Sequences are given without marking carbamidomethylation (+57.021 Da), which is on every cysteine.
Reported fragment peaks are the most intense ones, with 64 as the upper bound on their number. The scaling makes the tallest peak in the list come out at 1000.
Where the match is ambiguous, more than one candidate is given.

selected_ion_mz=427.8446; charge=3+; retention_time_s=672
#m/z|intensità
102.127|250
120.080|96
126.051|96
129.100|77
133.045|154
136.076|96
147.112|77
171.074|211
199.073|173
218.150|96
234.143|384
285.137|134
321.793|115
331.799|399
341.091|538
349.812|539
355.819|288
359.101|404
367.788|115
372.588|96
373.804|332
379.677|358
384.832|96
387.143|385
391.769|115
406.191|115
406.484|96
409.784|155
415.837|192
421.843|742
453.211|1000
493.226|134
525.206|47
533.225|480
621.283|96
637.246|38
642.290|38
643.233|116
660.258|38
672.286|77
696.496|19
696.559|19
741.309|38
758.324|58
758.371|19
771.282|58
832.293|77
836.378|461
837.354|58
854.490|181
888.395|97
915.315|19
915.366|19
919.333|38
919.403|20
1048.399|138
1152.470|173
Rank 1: ESCFHQSGDSK
ID confidence: almost certain
Lower-ranked matches: -
Formula: C51H76N16O21S
Theoretical neutral mass: 1280.5092 Da
Mass error: +2.2 ppm
Matched intensity: 48%
Backbone bonds with an ion: 9 of 10
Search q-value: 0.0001
Protein: phosphoethanolamine N-methyltransferase (CEY00_Acc21809, A0A2R6P325)
Residues: 157-167
Species: Actinidia chinensis
Precursor neutral mass: 1280.512 Da
Order not fixed by the main ion series: G8-D9
Fragment annotation: 120.08 [immonium F]; 147.11 [y1+]; 199.07 [b2-H2O+]; 234.14 [y2+]; 285.14 [int(FH)]; 355.82 [y9+++]; 359.10 [b3-H2O+]; 379.68 [y7++]; 384.83 [y10+++]; 406.19 [y4+]; 421.84 [precursor-H2O+++]; 453.21 [y8++]; 493.23 [y5+]; 533.23 [y9++]; 621.28 [y6+]; 643.23 [b5-H2O+]; 741.31 [y7-NH3+]; 771.28 [b6-H2O+]; 888.40 [y8-NH3+]; 1152.47 [y10+]

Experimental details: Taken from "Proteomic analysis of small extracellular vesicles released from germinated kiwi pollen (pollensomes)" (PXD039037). Sample organism: Actinidia chinensis. EVs pelleted by ultracentrifugation (100000 g) from germination medium, lysed in RIPA, S-trap trypsin digestion, RP-HPLC (C18 microflow) on TripleTOF 6600+, data-dependent acquisition (Top 30). Sample details: material: extracellular vesicles from pollen; treatment: germinated pollen; medium: germination medium (10% sucrose, boric acid, calcium nitrate). The sample was digested using trypsin. The instrument in this experiment was TripleTOF 6600.